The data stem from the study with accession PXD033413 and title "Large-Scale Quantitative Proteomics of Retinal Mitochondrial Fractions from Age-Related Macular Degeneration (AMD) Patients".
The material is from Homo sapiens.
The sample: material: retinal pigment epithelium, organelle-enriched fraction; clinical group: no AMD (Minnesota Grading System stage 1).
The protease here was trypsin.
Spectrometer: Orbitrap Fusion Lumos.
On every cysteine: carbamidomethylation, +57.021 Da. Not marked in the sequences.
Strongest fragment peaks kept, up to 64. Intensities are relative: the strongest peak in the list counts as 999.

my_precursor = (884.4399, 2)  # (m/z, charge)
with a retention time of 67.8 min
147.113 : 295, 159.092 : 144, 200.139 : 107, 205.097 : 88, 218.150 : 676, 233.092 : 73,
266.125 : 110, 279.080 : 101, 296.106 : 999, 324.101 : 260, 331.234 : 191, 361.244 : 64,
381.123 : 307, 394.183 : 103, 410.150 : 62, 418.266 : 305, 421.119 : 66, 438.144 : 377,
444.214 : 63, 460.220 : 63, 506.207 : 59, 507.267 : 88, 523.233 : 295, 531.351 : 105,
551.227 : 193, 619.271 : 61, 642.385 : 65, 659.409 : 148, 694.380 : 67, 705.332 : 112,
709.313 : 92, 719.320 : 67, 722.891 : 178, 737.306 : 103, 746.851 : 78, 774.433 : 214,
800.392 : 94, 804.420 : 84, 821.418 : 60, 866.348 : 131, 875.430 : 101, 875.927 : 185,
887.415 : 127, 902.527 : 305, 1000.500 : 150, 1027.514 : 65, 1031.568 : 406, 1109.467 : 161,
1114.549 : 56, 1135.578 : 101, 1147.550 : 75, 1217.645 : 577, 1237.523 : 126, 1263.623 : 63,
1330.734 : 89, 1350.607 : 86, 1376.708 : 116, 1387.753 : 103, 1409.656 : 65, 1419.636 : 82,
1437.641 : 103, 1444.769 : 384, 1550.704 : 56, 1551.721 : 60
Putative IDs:
1) CYGGLWEKDQLSIAK (0.99)
Modifications: only the fixed ones
Elemental formula: C79H122N20O24S
Precursor error: -0.5 ppm
Explained intensity: 80%
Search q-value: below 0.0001
Protein match: Inositol polyphosphate 5-phosphatase K (INPP5K, Q9BT40)
Residues: 213-227
Observed mass: 1766.865 Da
Stretches of unproven order: none
Fragment matches: 147.113 y1; 218.150 y2; 331.234 y3; 418.266 y4; 531.351 y5; 659.409 y6; 774.433 y7; 902.527 y8; 1031.568 y9; 1217.645 y10; 1330.734 y11; 1387.753 y12; 694.380 y12++; 1444.769 y13; 722.891 y13++; 804.420 y14++; 324.101 b2; 381.123 b3; 438.144 b4; 551.227 b5; 737.306 b6; 866.348 b7; 1109.467 b9; 1237.523 b10; 619.271 b10++; 1350.607 b11; 1437.641 b12; 719.320 b12++; 1550.704 b13; 200.139 y2-H2O; 642.385 y6-NH3; 1419.636 b12-H2O; 296.106 a2; 410.150 a4; 523.233 a5; 709.313 a6; 1409.656 a12; 875.430 precursor-H2O++; 875.927 precursor-NH3++; 159.092 immonium W